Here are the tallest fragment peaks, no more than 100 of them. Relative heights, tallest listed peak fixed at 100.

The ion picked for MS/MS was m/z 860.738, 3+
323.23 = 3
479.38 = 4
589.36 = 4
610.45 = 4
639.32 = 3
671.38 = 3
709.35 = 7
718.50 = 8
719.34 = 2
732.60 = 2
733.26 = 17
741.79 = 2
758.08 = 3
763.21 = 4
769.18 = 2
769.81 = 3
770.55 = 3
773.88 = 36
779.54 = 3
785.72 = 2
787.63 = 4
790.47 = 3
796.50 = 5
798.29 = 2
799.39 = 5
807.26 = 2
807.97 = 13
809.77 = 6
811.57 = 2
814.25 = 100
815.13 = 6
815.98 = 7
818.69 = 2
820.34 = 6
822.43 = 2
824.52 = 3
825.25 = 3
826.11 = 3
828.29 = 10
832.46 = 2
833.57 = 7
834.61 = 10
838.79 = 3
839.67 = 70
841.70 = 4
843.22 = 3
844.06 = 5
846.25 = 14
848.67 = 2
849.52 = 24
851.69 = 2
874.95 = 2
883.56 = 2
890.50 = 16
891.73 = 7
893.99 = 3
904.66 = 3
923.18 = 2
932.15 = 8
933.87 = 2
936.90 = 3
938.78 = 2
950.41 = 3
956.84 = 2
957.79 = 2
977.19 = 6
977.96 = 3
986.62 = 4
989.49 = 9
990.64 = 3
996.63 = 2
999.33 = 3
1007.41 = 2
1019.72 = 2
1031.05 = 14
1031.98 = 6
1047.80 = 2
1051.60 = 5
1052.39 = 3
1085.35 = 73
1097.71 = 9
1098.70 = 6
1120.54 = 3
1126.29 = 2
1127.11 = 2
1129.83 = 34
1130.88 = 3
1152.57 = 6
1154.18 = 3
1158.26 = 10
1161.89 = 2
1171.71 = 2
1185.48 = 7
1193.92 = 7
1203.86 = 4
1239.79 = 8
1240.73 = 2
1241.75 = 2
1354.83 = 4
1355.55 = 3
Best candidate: [+57.0215]-HQGVMVGM[+15.9949]GQKDSYVGDEAQSKR, probability 35%; else H[+57.0215]QGVMVGM[+15.9949]GQKDSYVGDEAQSKR, probability 30%; else [+57.0215]-HQGVM[+15.9949]VGMGQKDSYVGDEAQSKR, probability 5%
These differ only in where the modification sits.
Precursor neutral mass: 2579.192 Da
Labelled peaks under the best match: 323.23 b2, 479.38 b4, 589.36 y5, 610.45 b5, 709.35 b6, 718.50 y6, 719.34 y6 isotope, 733.26 y13-H2O++ or y13-NH3++, 833.57 y7, 834.61 y15++, 846.25 b15++, 890.50 y8, 932.15 b17++, 989.49 y9, 990.64 y9 isotope, 1129.83 y21++, 1152.57 y10, 1239.79 y11, 1240.73 y11 isotope, 1354.83 y12

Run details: The biological source of the sample is Mus musculus. Protease: trypsin. Spectra were acquired by CID fragmentation; the instrument was LTQ Orbitrap Elite. Fragment masses are of low resolution, good to about 0.5 m/z.